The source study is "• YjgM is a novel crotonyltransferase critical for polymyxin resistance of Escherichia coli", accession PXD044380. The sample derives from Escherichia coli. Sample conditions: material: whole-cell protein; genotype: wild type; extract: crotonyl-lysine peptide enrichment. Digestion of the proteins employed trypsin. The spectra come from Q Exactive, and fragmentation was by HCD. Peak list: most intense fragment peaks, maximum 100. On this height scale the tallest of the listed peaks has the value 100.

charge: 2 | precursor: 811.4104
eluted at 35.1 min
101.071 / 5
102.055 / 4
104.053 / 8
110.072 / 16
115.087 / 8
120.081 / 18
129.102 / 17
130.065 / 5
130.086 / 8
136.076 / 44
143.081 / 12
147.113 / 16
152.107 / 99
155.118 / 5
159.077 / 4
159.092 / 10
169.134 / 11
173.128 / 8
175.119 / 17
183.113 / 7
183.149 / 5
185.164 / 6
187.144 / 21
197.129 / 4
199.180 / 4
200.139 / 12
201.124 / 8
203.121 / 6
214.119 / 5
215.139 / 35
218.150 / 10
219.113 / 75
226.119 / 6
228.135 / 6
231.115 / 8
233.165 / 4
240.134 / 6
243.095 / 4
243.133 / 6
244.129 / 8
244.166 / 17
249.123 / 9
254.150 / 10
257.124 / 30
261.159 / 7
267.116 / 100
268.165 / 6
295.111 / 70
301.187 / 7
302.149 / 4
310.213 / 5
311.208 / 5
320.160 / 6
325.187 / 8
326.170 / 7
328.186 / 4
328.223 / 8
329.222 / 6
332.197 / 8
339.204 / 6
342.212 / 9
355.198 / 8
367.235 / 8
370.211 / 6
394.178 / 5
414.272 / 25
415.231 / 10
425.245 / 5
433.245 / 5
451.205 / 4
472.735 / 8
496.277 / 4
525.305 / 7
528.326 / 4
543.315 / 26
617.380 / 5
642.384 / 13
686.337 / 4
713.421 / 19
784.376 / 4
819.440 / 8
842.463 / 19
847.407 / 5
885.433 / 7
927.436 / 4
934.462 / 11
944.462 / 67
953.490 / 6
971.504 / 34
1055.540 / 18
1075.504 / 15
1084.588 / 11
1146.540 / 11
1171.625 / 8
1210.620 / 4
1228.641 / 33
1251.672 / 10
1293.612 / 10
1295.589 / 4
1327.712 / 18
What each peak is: Imm-E (102.06), Imm-M (104.05), y1-H2O (129.10), y1-NH3 (130.09), Imm-Y (136.08), y1 (147.11), y2-H2O (200.14), y2-NH3 (201.12), y2 (218.15), internal VGS-H2O (226.12), internal VGS (244.13), a2 (267.12), b2 (295.11), b3 (394.18), y3 (414.27), b4 (451.21), internal AVEK[Crotonyl] (496.28), y4-H2O (525.31), y4 (543.32), y5 (642.38), y6 (713.42), y7 (842.46), y8-H2O (953.49), y8 (971.50), y9 (1084.59), y10 (1171.63), y11 (1228.64), y12 (1327.71)
Possible peptides: {"YMVGSIEEAVEK[Crotonyl]AK": 0.90}
Molecular formula: C72H116N16O24S
Calculated mass: 1620.8069 Da
Explained intensity: 40%
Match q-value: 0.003
Protein's organism: Escherichia coli
Specificity: one end was not made by the enzyme